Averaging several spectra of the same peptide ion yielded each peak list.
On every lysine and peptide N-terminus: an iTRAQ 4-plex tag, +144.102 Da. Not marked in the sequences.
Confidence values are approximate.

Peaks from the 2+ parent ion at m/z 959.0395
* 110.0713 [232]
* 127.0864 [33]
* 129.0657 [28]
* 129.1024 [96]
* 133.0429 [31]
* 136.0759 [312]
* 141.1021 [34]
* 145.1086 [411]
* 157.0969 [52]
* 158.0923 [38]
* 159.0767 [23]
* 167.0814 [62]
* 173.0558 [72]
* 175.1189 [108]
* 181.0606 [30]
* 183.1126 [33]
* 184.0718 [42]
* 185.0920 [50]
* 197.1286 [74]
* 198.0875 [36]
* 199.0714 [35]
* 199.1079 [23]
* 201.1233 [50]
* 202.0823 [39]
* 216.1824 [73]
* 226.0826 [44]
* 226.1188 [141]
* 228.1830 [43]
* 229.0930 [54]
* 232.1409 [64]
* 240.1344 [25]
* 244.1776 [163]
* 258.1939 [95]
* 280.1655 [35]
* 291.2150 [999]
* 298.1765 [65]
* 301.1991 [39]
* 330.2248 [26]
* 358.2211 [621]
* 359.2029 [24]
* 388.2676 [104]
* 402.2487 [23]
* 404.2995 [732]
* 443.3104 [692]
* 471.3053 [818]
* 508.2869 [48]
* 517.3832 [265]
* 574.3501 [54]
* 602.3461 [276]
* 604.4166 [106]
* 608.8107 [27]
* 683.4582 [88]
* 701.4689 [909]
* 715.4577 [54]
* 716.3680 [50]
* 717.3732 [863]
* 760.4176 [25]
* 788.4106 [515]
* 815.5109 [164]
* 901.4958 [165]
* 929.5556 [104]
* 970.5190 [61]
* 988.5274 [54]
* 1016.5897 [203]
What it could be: {"VNIMDALSNNPSLIK": 0.99}
Modified residues: only the fixed ones
Chemical formula: C78[13C]6H145N21[15N]2O25S
Calculated mass: 1916.0645 Da
Share of listed intensity explained: 82%
Bonds covered: 14 of 14
Fragment assignments: 145.1086 (cleaved tag) | 157.0969 (internal-PS-CO) | 167.0814 (internal-PS-H2O) | 183.1126 (internal-LS-H2O) | 184.0718 (internal-SN-H2O) | 185.0920 (internal-PS) | 201.1233 (internal-LS) | 202.0823 (internal-SN) | 216.1824 (a1) | 229.0930 (internal-NN) | 244.1776 (b1) | 280.1655 (internal-PSL-H2O) | 291.2150 (y1) | 298.1765 (internal-PSL) | 330.2248 (a2) | 358.2211 (b2) | 404.2995 (y2) | 443.3104 (a3) | 471.3053 (b3) | 517.3832 (y3) | 574.3501 (a4) | 602.3461 (b4) | 604.4166 (y4) | 683.4582 (y5-H2O) | 701.4689 (y5) | 717.3732 (b5) | 760.4176 (a6) | 788.4106 (b6) | 815.5109 (y6) | 901.4958 (b7) | 929.5556 (y7) | 970.5190 (b8-H2O) | 988.5274 (b8) | 1016.5897 (y8)

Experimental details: The sample analysed here came from Plasmodium falciparum. These are HCD spectra.